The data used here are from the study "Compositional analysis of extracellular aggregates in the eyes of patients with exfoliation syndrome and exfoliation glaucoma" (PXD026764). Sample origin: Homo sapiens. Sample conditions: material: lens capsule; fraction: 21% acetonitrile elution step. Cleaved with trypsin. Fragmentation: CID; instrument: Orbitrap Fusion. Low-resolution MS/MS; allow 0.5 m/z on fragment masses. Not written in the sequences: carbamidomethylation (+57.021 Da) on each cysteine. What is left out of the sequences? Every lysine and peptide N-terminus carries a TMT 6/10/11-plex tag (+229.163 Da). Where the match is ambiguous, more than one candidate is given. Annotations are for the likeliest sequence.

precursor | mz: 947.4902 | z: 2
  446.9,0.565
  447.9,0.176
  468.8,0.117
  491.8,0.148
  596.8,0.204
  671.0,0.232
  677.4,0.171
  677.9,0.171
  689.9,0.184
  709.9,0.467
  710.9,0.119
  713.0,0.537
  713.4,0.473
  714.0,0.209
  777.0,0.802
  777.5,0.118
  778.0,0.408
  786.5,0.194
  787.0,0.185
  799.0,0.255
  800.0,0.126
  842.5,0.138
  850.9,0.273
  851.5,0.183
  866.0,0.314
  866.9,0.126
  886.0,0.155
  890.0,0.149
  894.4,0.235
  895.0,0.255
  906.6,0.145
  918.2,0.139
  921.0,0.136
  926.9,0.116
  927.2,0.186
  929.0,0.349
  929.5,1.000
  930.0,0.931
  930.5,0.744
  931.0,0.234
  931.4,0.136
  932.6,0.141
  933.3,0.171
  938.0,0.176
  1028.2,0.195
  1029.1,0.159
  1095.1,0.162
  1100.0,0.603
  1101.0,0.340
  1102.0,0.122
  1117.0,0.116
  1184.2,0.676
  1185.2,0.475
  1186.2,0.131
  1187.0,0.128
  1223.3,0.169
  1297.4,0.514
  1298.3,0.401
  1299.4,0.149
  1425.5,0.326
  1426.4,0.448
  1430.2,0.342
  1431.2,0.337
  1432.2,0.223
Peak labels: 468.8 y4 | 596.8 y6 | 709.9 y7 | 866.0 y9 | 1095.1 y11 | 1223.3 y12 | 671.0 b4 | 799.0 b5 | 927.2 b6 | 1028.2 b7 | 1184.2 b9 | 1297.4 b10 | 1425.5 b12 | 710.9 y7+i | 800.0 b5+i | 866.9 y9+i | 1029.1 b7+i | 1185.2 b9+i | 1298.3 b10+i
Interpretation: AQELQQTGVLGAFESS, 55%